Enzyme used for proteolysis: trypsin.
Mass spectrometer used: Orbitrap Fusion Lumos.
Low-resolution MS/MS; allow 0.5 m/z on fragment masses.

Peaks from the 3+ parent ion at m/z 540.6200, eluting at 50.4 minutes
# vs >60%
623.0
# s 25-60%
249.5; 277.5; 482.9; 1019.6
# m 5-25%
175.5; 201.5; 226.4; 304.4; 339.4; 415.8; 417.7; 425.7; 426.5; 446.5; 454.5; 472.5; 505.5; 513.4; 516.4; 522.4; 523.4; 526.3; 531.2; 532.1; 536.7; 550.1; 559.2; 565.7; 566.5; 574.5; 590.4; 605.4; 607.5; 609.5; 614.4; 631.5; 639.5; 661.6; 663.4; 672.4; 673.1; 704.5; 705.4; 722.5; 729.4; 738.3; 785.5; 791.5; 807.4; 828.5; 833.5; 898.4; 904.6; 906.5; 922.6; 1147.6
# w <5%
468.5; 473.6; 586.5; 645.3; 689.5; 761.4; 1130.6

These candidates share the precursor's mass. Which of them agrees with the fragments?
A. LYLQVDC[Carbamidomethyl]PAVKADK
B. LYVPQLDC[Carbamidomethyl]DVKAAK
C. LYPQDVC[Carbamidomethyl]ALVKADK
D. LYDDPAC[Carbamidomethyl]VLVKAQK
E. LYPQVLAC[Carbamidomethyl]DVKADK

B

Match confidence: almost certain
Peak identities: 516.4 = y5, 574.5 = y10^2, 623.0 = y11^2, 631.5 = y6, 663.4 = y12-H2O^2, 672.4 = y12^2, 791.5 = y7, 906.5 = y8, 1019.6 = y9, 1130.6 = y10-NH3, 1147.6 = y10